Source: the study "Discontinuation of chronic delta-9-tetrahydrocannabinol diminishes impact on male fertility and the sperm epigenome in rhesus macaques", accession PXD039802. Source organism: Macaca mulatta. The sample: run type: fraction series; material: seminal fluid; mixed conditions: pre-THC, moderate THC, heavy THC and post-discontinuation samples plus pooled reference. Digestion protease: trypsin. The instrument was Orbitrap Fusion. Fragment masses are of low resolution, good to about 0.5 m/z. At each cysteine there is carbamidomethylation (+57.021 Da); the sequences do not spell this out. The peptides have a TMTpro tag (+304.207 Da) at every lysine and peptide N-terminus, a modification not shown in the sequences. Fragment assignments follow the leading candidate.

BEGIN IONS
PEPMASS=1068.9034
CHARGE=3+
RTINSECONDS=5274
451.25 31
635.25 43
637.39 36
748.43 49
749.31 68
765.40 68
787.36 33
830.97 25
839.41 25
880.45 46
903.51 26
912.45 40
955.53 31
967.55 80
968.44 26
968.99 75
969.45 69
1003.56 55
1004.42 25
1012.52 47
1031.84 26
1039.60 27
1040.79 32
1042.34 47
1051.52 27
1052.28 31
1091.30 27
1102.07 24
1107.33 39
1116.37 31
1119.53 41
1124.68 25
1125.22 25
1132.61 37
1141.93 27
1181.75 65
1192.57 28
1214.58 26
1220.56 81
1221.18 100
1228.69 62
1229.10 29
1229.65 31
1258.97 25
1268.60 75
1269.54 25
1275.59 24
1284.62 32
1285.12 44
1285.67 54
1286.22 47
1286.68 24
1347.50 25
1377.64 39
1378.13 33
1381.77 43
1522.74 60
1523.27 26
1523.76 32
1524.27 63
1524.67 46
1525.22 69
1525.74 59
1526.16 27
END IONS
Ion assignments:
- y1 +K, 451.25
- y2 +W, 637.39
- y3 +Q, 765.40
- y4 +D, 880.45
- y5 +S, 967.55
- y8 +SLT, 1268.60
- y9 +L, 1381.77
- y16++, 1228.69
- y17++ +N[Deamidated], 1286.22
- b4, 749.31
- b9++, 787.36
- b10++ +S, 830.97
- b11++ +Y, 912.45
- b12++ +L, 968.99
- b15++ +SLT, 1119.53
- b17++ +SD, 1220.56
- b18++ +Q, 1285.12
- b19++ +W, 1377.64
- y6-NH3, 1051.52
- b11-H2O++, 903.51
- b18-H2O++, 1275.59
- y15++ or b13++, 1012.52
- b5 or y7, 1181.75
- y5 isotope, 968.44
- y8 isotope, 1269.54
Putative peptide: QSNN[Deamidated]KYAASSYLSLTSDQWK (low, 55%); QSN[Deamidated]NKYAASSYLSLTSDQWK (very low, 20%); Q[Deamidated]SNNKYAASSYLSLTSDQWK (very low, 20%)
Precursor neutral mass: 3203.688 Da